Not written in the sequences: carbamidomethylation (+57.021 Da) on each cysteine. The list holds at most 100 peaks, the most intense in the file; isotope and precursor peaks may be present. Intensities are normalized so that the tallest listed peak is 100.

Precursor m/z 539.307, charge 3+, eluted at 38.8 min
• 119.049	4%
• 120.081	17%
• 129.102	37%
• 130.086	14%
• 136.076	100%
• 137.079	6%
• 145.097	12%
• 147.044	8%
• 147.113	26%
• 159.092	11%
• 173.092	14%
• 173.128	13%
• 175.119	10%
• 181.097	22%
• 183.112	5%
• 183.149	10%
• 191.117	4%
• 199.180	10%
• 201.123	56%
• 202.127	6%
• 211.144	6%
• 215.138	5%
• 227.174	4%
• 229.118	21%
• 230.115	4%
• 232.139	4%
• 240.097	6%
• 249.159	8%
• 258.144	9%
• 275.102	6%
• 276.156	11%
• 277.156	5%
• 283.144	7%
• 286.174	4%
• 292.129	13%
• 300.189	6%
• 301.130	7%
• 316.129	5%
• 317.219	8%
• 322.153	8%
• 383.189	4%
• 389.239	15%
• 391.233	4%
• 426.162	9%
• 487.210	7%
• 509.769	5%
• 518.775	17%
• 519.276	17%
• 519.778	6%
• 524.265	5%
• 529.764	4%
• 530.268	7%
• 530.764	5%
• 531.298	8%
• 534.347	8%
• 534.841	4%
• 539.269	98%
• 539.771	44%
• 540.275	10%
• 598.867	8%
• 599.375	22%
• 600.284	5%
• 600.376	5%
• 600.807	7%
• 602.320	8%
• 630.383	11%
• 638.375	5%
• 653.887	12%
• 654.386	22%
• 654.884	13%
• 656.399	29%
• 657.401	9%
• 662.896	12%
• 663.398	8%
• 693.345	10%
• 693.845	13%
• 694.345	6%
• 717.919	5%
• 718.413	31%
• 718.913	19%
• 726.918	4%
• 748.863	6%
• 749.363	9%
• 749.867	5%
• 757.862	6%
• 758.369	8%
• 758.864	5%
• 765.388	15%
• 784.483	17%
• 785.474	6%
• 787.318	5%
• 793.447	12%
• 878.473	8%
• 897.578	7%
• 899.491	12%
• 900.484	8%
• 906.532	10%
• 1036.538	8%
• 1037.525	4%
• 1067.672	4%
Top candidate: YQQEGLIKPLEGLK
Estimated probability: 0.99
Theoretical neutral mass: 1614.8981 Da
Matched intensity: 33%
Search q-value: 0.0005
Protein: PROP1-like PPR domain-containing protein (PSYICH_LOCUS3063, A0A9P0CKM2)
Residues: 932-945
Organism: Psylliodes chrysocephalus
Precursor neutral mass: 1614.899 Da
Order taken from the database: G5-L6, I7-K8, P9-E11, G12-L13
Labelled peaks:
136.08	immonium Y
129.10	y1-H2O
718.41	y13-NH3 2+
656.40	y6
147.11	y1
654.39	y12-NH3 2+
718.91	y13-NH3 2+ isotope
130.09	y1-NH3
654.88	y12-NH3 2+ isotope
292.13	b2
662.90	y12 2+
653.89	y12-H2O 2+
657.40	y6 isotope
317.22	y3
663.40	y12 2+ isotope
534.35	y10 2+
598.87	y11 2+
897.58	y8
300.19	y3-NH3
137.08	immonium Y isotope
275.10	b2-NH3
717.92	y13-H2O 2+
726.92	y13 2+

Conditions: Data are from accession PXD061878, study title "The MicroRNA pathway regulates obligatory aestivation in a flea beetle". Source species: Psylliodes chrysocephalus. Sample details: material: whole body, adult females (pool of 4). The peptides come from proteins digested with trypsin. These are HCD spectra acquired on Q Exactive.